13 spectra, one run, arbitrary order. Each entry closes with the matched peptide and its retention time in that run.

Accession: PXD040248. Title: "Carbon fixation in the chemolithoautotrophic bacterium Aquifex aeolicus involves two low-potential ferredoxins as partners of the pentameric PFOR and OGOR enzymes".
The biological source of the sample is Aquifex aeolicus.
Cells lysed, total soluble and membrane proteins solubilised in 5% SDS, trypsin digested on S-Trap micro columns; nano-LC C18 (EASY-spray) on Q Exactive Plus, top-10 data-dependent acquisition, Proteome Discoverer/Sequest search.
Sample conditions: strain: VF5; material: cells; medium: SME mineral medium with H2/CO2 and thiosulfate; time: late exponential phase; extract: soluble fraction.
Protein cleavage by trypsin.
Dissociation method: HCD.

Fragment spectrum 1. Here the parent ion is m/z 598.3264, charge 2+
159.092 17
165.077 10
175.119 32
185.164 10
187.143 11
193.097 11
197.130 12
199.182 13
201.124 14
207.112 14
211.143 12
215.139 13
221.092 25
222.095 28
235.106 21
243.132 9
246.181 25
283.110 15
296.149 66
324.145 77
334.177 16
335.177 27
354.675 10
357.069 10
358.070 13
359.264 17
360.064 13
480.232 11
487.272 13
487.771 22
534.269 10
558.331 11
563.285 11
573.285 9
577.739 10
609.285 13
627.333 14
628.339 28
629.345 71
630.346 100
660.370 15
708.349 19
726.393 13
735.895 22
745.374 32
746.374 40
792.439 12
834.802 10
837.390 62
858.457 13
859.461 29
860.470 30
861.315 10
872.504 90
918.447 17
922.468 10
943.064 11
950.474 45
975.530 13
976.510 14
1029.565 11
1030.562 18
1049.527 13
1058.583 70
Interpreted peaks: [(246.181, "y2"), (359.264, "y3"), (872.504, "y8"), (1058.583, "y9"), (324.145, "b2"), (480.232, "b4"), (609.285, "b5"), (708.349, "b6"), (354.675, "b6 2+"), (837.390, "b7"), (950.474, "b8"), (1049.527, "b9"), (296.149, "a2"), (159.092, "W immonium")]
Proposed sequence: HWGVEVELVK
Assignment confidence: confident, 99%
RT: 89.8 min

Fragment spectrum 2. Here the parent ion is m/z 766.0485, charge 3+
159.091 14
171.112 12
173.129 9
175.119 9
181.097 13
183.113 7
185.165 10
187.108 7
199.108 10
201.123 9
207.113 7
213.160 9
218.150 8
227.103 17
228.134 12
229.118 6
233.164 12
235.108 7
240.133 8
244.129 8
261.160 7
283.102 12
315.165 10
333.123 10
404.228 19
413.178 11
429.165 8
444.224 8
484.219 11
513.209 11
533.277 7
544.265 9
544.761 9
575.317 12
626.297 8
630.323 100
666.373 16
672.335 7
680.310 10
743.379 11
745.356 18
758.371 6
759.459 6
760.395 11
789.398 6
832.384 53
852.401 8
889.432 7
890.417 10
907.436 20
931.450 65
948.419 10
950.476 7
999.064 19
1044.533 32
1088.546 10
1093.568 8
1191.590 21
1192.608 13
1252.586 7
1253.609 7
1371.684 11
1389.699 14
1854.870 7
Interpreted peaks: [(218.150, "y2"), (404.228, "y3"), (533.277, "y4"), (630.323, "y5"), (745.356, "y6"), (832.384, "y7"), (931.450, "y8"), (1044.533, "y9"), (1191.590, "y10"), (1389.699, "y12"), (228.134, "b3"), (315.165, "b4"), (575.317, "b6"), (760.395, "b8"), (907.436, "b9"), (1252.586, "b12"), (201.123, "y2-NH3"), (1371.684, "y12-H2O"), (852.401, "y15-H2O 2+"), (444.224, "b5-H2O"), (672.335, "b7-NH3"), (743.379, "b8-NH3"), (889.432, "b9-H2O"), (890.417, "b9-NH3"), (171.112, "int(PT-CO)"), (181.097, "int(PT-H2O)"), (185.165, "int(IV-CO)"), (187.108, "int(VS)"), (199.108, "int(PT)"), (207.113, "int(SF-CO)"), (213.160, "int(IV)"), (227.103, "int(PE)"), (233.164, "int(FI-CO)"), (235.108, "int(SF)"), (244.129, "int(GVS)"), (261.160, "int(FI)"), (333.123, "int(NAM(ox))"), (413.178, "int(PEW)"), (484.219, "int(PEWA)"), (159.091, "W immonium")]
Proposed sequence: AGVSFINAM(ox)PTFIVSDPEWAK
Assignment confidence: confident, 99%
RT: 136.3 min

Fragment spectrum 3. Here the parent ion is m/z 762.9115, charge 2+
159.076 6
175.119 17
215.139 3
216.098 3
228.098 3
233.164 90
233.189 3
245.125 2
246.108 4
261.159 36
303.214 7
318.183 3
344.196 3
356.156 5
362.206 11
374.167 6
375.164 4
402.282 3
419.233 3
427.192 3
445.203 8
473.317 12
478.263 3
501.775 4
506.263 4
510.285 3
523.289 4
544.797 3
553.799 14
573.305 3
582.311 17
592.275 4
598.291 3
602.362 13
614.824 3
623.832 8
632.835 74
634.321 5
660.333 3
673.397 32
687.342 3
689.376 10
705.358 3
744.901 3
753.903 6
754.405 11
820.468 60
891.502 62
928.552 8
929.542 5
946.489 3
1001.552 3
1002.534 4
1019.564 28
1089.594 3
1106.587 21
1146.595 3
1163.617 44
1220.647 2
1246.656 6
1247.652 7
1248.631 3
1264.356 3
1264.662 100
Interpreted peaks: [(175.119, "y1"), (303.214, "y2"), (402.282, "y3"), (473.317, "y4"), (602.362, "y5"), (673.397, "y6"), (820.468, "y7"), (891.502, "y8"), (1019.564, "y9"), (510.285, "y9 2+"), (1106.587, "y10"), (553.799, "y10 2+"), (1163.617, "y11"), (582.311, "y11 2+"), (1264.662, "y12"), (632.835, "y12 2+"), (689.376, "y13 2+"), (261.159, "b2"), (362.206, "b3"), (419.233, "b4"), (506.263, "b5"), (634.321, "b6"), (705.358, "b7"), (1001.552, "y9-H2O"), (1002.534, "y9-NH3"), (501.775, "y9-NH3 2+"), (544.797, "y10-H2O 2+"), (1146.595, "y11-NH3"), (573.305, "y11-H2O 2+"), (1246.656, "y12-H2O"), (623.832, "y12-H2O 2+"), (344.196, "b3-H2O"), (687.342, "b7-H2O"), (233.164, "a2"), (478.263, "a5"), (753.903, "parent-H2O 2+"), (754.405, "parent-NH3 2+"), (159.076, "int(TG)"), (215.139, "int(IT)"), (216.098, "int(SQ)"), (228.098, "int(TGS-H2O)"), (246.108, "int(TGS)"), (374.167, "int(TGSQ)"), (1247.652, "y12-H2O isotope")]
Proposed sequence: FITGSQAFAEAVKR
Assignment confidence: confident, 99%
RT: 88.3 min

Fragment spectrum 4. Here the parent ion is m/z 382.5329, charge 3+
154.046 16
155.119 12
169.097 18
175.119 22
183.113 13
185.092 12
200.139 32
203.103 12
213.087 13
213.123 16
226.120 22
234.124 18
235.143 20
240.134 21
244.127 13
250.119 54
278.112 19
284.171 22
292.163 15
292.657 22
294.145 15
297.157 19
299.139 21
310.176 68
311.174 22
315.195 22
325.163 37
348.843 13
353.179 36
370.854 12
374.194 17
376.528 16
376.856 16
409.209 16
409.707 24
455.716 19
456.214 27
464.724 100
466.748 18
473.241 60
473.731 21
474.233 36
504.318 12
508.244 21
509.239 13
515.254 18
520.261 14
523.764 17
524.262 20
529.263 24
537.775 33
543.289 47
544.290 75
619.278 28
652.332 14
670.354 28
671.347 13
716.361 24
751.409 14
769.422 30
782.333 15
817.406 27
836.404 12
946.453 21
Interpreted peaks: [(310.176, "y2"), (473.241, "y3"), (716.361, "y5"), (817.406, "y6"), (409.209, "y6 2+"), (946.453, "y7"), (473.731, "y7 2+"), (537.775, "y8 2+"), (200.139, "b2"), (836.404, "b7"), (292.163, "y2-H2O"), (456.214, "y3-NH3"), (292.657, "y4-NH3 2+"), (464.724, "y7-H2O 2+"), (529.263, "y8-NH3 2+"), (183.113, "b2-NH3"), (311.174, "b3-H2O"), (409.707, "b7-H2O 2+"), (376.528, "parent-H2O 3+"), (376.856, "parent-NH3 3+")]
Proposed sequence: AKETDKYYK
Assignment confidence: confident, 99%
RT: 10.8 min

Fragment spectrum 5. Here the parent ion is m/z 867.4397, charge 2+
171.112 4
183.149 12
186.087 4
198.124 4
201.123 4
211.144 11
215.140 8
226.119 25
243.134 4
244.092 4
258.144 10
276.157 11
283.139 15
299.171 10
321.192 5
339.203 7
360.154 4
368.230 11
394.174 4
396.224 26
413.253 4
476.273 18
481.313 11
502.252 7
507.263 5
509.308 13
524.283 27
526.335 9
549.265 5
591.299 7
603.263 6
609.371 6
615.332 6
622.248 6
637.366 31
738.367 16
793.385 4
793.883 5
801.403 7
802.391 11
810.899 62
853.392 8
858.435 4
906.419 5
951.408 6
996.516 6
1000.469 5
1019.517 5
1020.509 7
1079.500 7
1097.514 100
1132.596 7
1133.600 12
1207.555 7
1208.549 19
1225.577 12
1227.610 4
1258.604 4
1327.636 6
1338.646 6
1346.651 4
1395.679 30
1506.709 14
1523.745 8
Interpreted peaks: [(276.157, "y2"), (476.273, "y4"), (591.299, "y5"), (738.367, "y6"), (853.392, "y7"), (1000.469, "y8"), (1097.514, "y9"), (549.265, "y9 2+"), (1225.577, "y10"), (1338.646, "y11"), (1395.679, "y12"), (1523.745, "y13"), (810.899, "y14 2+"), (211.144, "b2"), (339.203, "b3"), (396.224, "b4"), (509.308, "b5"), (637.366, "b6"), (996.516, "b9"), (1258.604, "b11"), (258.144, "y2-H2O"), (1079.500, "y9-H2O"), (1207.555, "y10-H2O"), (1208.549, "y10-NH3"), (1506.709, "y13-NH3"), (802.391, "y14-NH3 2+"), (321.192, "b3-H2O"), (1327.636, "b12-H2O"), (183.149, "a2"), (368.230, "a4"), (481.313, "a5"), (609.371, "a6"), (858.435, "parent-H2O 2+"), (171.112, "int(GL)"), (186.087, "int(QG)"), (198.124, "int(PQ-CO)"), (201.123, "int(SL)"), (215.140, "int(LE-CO)"), (226.119, "int(PQ)"), (243.134, "int(LE)"), (283.139, "int(PQG)"), (299.171, "int(QGL)"), (360.154, "int(PFD)"), (524.283, "int(PQGLQ)"), (622.248, "int(PFDFD)")]
Proposed sequence: IPQGLQPFDFDSLEK
Assignment confidence: confident, 99%
RT: 132.0 min

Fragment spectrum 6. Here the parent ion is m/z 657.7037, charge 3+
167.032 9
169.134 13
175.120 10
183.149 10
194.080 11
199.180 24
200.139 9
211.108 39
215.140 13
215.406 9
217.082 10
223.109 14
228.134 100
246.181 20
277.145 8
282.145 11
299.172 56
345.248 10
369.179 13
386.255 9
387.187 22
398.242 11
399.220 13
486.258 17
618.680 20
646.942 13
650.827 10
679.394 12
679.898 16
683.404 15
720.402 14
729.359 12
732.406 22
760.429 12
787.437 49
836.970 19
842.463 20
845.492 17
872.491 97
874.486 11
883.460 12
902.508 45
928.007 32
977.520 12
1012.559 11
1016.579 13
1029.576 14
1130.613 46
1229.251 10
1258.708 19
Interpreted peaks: [(246.181, "y2"), (345.248, "y3"), (732.406, "y6"), (845.492, "y7"), (902.508, "y8"), (1130.613, "y10"), (1258.708, "y11"), (679.394, "y12 2+"), (787.437, "y14 2+"), (836.970, "y15 2+"), (872.491, "y16 2+"), (228.134, "b2"), (299.172, "b3"), (398.242, "b4"), (928.007, "y17-NH3 2+"), (211.108, "b2-NH3"), (282.145, "b3-NH3"), (200.139, "a2"), (217.082, "int(SE)"), (387.187, "int(AVSE)"), (679.898, "y12 2+ isotope")]
Proposed sequence: VQAVSEVKDLGLC(cam)QVVVK
Assignment confidence: confident, 99%
RT: 108.1 min

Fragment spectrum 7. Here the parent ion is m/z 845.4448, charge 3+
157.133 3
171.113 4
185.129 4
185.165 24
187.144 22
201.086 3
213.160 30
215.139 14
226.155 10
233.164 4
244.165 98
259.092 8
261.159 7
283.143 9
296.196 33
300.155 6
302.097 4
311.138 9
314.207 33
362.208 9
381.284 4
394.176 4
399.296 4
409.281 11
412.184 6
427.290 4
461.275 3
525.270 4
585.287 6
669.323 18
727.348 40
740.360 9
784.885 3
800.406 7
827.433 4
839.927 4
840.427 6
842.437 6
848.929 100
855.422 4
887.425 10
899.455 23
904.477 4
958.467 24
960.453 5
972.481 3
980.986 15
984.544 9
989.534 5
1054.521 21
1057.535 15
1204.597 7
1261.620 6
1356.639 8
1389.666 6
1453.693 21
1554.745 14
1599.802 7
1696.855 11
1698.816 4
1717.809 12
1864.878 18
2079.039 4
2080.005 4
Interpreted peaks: [(244.165, "y2"), (585.287, "y5"), (842.437, "y7"), (1389.666, "y12"), (1599.802, "y14"), (800.406, "y14 2+"), (1696.855, "y15"), (848.929, "y15 2+"), (899.455, "y16 2+"), (980.986, "y17 2+"), (1054.521, "y18 2+"), (213.160, "b2"), (314.207, "b3"), (427.290, "b4"), (226.155, "y2-H2O"), (839.927, "y15-H2O 2+"), (972.481, "y17-NH3 2+"), (296.196, "b3-H2O"), (409.281, "b4-H2O"), (185.165, "a2"), (399.296, "a4"), (171.113, "int(IG)"), (187.144, "int(TI-CO)"), (215.139, "int(TI)"), (233.164, "int(IF-CO)"), (261.159, "int(IF)"), (283.143, "int(FY-CO)"), (300.155, "int(IGE)"), (311.138, "int(FY)"), (362.208, "int(TIF)"), (394.176, "int(FYT-H2O)"), (412.184, "int(FYT)"), (461.275, "int(VTIF)"), (525.270, "int(TIFY)"), (840.427, "y15-H2O 2+ isotope")]
Proposed sequence: LVTIFYTPPIGEFVDRTPEDPK
Assignment confidence: confident, 99%
RT: 134.7 min

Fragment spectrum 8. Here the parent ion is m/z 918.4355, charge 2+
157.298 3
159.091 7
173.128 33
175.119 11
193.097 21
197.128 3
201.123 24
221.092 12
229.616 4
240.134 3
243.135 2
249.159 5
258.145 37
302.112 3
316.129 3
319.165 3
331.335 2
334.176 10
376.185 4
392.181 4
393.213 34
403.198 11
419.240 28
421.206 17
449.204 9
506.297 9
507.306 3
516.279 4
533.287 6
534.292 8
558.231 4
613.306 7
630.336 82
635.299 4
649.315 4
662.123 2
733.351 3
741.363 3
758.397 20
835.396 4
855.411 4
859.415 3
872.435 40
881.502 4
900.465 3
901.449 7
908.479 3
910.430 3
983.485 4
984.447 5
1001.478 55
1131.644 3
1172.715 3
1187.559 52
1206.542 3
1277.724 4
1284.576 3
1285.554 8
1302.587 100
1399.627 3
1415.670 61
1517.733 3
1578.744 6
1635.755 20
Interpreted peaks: [(175.119, "y1"), (419.240, "y3"), (533.287, "y4"), (630.336, "y5"), (758.397, "y6"), (872.435, "y7"), (1001.478, "y8"), (1187.559, "y9"), (1302.587, "y10"), (1415.670, "y11"), (1578.744, "y12"), (1635.755, "y13"), (201.123, "b2"), (258.145, "b3"), (421.206, "b4"), (534.292, "b5"), (649.315, "b6"), (835.396, "b7"), (1206.542, "b10"), (613.306, "y5-NH3"), (741.363, "y6-NH3"), (855.411, "y7-NH3"), (984.447, "y8-NH3"), (1284.576, "y10-H2O"), (1285.554, "y10-NH3"), (240.134, "b3-H2O"), (403.198, "b4-H2O"), (516.279, "b5-H2O"), (1399.627, "b12-H2O"), (173.128, "a2"), (393.213, "a4"), (506.297, "a5"), (193.097, "int(GY-CO)"), (221.092, "int(GY)"), (302.112, "int(DW)"), (316.129, "int(WE)"), (334.176, "int(LGY)"), (392.181, "int(YLD)"), (449.204, "int(GYLD)"), (558.231, "int(WENQ)"), (159.091, "W immonium")]
Proposed sequence: SLGYLDWENQPNPFR
Assignment confidence: confident, 99%
RT: 133.2 min

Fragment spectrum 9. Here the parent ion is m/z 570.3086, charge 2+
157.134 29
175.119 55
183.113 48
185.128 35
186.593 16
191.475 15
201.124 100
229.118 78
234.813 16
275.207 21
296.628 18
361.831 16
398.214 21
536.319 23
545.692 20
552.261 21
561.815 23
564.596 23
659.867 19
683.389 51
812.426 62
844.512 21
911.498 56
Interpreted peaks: [(275.207, "y2"), (536.319, "y4"), (683.389, "y5"), (812.426, "y6"), (911.498, "y7"), (229.118, "b2"), (201.124, "a2")]
Proposed sequence: EVVEFFNKK
Assignment confidence: confident, 99%
RT: 63.3 min

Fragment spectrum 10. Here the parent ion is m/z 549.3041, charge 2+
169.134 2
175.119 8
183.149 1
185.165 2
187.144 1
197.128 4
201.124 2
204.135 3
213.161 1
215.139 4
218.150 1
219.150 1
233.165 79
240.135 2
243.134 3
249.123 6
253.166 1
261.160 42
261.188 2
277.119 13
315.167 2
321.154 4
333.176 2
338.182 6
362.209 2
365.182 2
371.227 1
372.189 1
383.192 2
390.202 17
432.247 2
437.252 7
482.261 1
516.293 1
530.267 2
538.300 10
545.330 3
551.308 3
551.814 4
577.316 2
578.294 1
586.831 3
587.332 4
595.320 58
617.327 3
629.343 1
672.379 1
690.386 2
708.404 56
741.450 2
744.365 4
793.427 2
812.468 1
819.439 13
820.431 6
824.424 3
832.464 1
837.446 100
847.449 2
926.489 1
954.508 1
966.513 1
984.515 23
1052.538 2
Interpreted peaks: [(175.119, "y1"), (338.182, "y2"), (437.252, "y3"), (538.300, "y4"), (595.320, "y5"), (708.404, "y6"), (837.446, "y7"), (984.515, "y8"), (261.160, "b2"), (390.202, "b3"), (321.154, "y2-NH3"), (578.294, "y5-NH3"), (819.439, "y7-H2O"), (966.513, "y8-H2O"), (372.189, "b3-H2O"), (233.165, "a2"), (362.209, "a3"), (201.124, "int(TV)"), (215.139, "int(EL-CO)"), (243.134, "int(EL)"), (249.123, "int(FE-CO)"), (277.119, "int(FE)"), (371.227, "int(LGTV)")]
Proposed sequence: LFELGTVYR
Assignment confidence: confident, 99%
Looks chimeric with: APTLHRPSIQAFEPVLVEGK (4+, m/z 548.06): y2 204.135, y3 333.176, y4 432.247, y5 545.330, y7 741.450
RT: 109.3 min

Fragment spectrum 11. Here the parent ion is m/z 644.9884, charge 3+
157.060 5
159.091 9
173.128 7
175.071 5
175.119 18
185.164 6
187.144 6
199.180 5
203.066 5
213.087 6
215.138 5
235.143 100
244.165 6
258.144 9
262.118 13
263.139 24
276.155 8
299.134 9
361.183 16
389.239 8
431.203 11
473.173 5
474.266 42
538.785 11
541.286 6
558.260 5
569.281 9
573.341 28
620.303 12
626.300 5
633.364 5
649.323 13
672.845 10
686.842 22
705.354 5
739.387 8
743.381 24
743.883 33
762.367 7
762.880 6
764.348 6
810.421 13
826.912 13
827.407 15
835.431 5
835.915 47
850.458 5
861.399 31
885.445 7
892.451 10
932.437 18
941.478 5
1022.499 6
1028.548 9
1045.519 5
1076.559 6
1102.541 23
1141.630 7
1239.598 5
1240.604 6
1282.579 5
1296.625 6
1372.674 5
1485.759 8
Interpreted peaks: [(276.155, "y2"), (389.239, "y3"), (649.323, "y5"), (764.348, "y6"), (861.399, "y7"), (431.203, "y7 2+"), (932.437, "y8"), (1045.519, "y9"), (1102.541, "y10"), (1239.598, "y11"), (620.303, "y11 2+"), (1296.625, "y12"), (705.354, "y13 2+"), (835.915, "y15 2+"), (885.445, "y16 2+"), (263.139, "b2"), (258.144, "y2-H2O"), (826.912, "y15-H2O 2+"), (235.143, "a2"), (213.087, "int(PD)"), (262.118, "int(FN)"), (361.183, "int(VFN)"), (474.266, "int(VFNL)"), (827.407, "y15-H2O 2+ isotope"), (1240.604, "y11 isotope")]
Proposed sequence: YVFNLGHGLAPDMELEK
Assignment confidence: confident, 99%
RT: 126.6 min

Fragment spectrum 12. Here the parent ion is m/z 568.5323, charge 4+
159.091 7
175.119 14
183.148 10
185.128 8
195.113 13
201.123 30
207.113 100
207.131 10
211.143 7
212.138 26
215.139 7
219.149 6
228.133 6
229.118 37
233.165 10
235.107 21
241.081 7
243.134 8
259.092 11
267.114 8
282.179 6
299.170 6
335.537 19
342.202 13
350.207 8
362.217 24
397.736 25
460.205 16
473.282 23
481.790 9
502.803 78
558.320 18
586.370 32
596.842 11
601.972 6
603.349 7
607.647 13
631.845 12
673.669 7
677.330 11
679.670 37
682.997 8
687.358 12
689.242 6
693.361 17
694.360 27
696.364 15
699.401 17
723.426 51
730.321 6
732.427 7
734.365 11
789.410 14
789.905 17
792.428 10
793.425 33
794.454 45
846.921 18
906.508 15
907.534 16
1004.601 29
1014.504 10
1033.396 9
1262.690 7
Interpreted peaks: [(175.119, "y1"), (473.282, "y4"), (586.370, "y5"), (723.426, "y6"), (362.217, "y6 2+"), (794.454, "y7"), (397.736, "y7 2+"), (907.534, "y8"), (1004.601, "y9"), (502.803, "y9 2+"), (335.537, "y9 3+"), (1262.690, "y11"), (631.845, "y11 2+"), (696.364, "y12 2+"), (789.410, "y13 2+"), (846.921, "y14 2+"), (607.647, "y15 3+"), (679.670, "y17 3+"), (235.107, "b2"), (558.320, "y10-H2O 2+"), (687.358, "y12-H2O 2+"), (730.321, "b12-H2O 2+"), (207.113, "a2"), (183.148, "int(PL-CO)"), (185.128, "int(LA)"), (211.143, "int(PL)"), (228.133, "int(IN)"), (241.081, "int(EE-H2O)"), (259.092, "int(EE)"), (282.179, "int(PLA)"), (299.170, "int(NLA)"), (460.205, "int(TDKD)"), (159.091, "W immonium"), (789.905, "y13 2+ isotope")]
Proposed sequence: AYTDKDWEEEPLAHINLAR
Assignment confidence: confident, 99%
RT: 114.6 min

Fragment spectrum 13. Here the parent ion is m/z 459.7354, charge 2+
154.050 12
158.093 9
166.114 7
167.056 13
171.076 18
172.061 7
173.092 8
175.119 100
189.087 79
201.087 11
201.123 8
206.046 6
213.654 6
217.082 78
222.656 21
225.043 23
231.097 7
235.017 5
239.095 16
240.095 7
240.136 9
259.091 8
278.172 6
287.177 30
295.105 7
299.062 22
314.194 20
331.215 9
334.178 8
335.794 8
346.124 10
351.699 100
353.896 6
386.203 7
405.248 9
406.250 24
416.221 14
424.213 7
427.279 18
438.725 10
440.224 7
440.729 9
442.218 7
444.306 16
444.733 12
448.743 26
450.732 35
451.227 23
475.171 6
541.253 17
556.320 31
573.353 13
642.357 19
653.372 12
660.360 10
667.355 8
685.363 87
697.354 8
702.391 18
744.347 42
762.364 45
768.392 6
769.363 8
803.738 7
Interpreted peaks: [(175.119, "y1"), (331.215, "y2"), (444.306, "y3"), (573.353, "y4"), (287.177, "y4 2+"), (702.391, "y5"), (351.699, "y5 2+"), (416.221, "y6 2+"), (217.082, "b2"), (346.124, "b3"), (475.171, "b4"), (744.347, "b6"), (158.093, "y1-NH3"), (314.194, "y2-NH3"), (427.279, "y3-NH3"), (556.320, "y4-NH3"), (278.172, "y4-H2O 2+"), (685.363, "y5-NH3"), (189.087, "a2"), (450.732, "parent-H2O 2+"), (451.227, "parent-NH3 2+"), (231.097, "int(EE-CO)"), (259.091, "int(EE)")]
Proposed sequence: SEEELRR
Assignment confidence: confident, 98%
RT: 11.1 min